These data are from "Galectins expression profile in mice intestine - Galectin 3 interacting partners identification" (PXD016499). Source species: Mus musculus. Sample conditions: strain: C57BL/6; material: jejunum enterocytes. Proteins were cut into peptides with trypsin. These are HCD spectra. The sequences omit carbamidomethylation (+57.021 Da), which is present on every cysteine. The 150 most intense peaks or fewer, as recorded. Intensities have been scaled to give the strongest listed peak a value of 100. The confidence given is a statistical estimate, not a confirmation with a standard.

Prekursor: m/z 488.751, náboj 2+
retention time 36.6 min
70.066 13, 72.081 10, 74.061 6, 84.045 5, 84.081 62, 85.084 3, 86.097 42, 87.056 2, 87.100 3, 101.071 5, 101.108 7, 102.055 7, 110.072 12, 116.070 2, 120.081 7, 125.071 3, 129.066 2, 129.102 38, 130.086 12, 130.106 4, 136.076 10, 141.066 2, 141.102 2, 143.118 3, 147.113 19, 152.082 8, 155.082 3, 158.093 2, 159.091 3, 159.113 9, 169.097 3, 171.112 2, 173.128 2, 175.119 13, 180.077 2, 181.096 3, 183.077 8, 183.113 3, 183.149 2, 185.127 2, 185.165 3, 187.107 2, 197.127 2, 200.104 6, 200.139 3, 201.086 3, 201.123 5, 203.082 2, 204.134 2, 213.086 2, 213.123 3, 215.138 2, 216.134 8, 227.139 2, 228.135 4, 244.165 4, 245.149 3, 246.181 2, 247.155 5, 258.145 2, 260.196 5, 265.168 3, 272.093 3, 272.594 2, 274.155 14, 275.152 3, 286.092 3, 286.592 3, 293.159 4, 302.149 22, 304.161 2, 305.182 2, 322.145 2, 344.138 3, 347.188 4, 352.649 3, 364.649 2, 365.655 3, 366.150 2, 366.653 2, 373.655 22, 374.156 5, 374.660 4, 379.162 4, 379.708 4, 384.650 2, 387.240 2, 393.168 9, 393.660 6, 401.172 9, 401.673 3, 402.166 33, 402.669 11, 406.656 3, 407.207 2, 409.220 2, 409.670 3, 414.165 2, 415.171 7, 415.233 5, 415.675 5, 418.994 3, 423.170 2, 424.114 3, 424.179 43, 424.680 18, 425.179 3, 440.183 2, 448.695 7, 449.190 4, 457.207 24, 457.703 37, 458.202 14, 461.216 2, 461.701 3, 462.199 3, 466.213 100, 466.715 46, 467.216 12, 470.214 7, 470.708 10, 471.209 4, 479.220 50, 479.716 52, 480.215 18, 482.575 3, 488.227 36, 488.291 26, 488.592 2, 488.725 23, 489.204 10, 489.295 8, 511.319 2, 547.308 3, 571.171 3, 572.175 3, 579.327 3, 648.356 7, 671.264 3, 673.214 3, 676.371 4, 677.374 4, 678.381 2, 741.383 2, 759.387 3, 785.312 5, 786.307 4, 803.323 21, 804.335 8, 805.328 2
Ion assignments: immonium T = 74.061 | immonium E-H2O = 84.045 | immonium K-NH3 = 84.081 | immonium K-NH3 isotope = 85.084 | immonium L/I = 86.097 | immonium L/I isotope = 87.100 | immonium Q = 101.071 | immonium K = 101.108 | a1 = 102.055 | y1-H2O = 129.102 | y1-NH3 = 130.086 | y1-H2O isotope = 130.106 | y1 = 147.113 | b2-H2O = 183.077 | b2 = 201.086 | y2-H2O = 258.145 | y5^2+ = 274.155 | y3 = 347.188 | y7-H2O^2+ = 379.708 | y5 = 547.308 | y6 = 648.356 | y7-NH3 = 759.387
Proposed peptide: [+42.0106]-SAQTSLAEK
How sure: highly likely, 90%
Calculated mass: 975.4873 Da
Share of listed intensity explained: 20%
Bond coverage: 5 of 8
Precursor neutral mass: 975.487 Da
Residues the ladder does not order: S1-A2, S5-L6, A7-E8